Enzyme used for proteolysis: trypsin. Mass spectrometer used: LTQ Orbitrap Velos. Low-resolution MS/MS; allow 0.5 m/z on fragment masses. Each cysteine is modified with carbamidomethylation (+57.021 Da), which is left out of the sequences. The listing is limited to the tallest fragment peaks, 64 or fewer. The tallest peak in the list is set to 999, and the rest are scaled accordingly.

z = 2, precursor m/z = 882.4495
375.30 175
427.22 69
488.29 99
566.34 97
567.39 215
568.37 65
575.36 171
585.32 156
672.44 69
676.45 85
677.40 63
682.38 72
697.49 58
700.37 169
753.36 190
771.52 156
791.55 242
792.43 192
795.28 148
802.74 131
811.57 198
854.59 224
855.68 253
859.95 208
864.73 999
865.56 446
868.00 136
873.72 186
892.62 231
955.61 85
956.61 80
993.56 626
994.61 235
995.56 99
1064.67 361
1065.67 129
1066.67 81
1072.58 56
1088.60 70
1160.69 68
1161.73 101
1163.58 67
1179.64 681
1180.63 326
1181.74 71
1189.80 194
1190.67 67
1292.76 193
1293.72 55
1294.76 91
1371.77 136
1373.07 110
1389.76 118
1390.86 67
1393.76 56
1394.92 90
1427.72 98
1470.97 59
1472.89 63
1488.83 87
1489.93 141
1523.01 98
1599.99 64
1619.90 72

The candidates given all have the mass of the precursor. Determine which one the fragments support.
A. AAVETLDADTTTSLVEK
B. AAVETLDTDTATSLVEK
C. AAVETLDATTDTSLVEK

Candidate C. Match counts for b and y ions: 19 for A, 17 for B and 21 for C.

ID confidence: 0.99
Annotated peaks:
375.30: y3
567.39: b6-H2O
575.36: y5
585.32: b6
672.44: a7
676.45: y6
682.38: b7-H2O
697.49: y13++
700.37: b7
771.52: b8
791.55: y7
811.57: y15++
854.59: b9-H2O
873.72: parent-H2O++
892.62: y8
955.61: b10-H2O
993.56: y9
994.61: y9 iso1
1064.67: y10
1065.67: y10 iso1
1088.60: b11
1161.73: y11-H2O or a12
1179.64: y11
1180.63: y11 iso1
1292.76: y12
1293.72: y12 iso1
1371.77: b14-H2O
1389.76: b14
1390.86: b14 iso1
1393.76: y13
1470.97: b15-H2O
1488.83: b15
1599.99: b16-H2O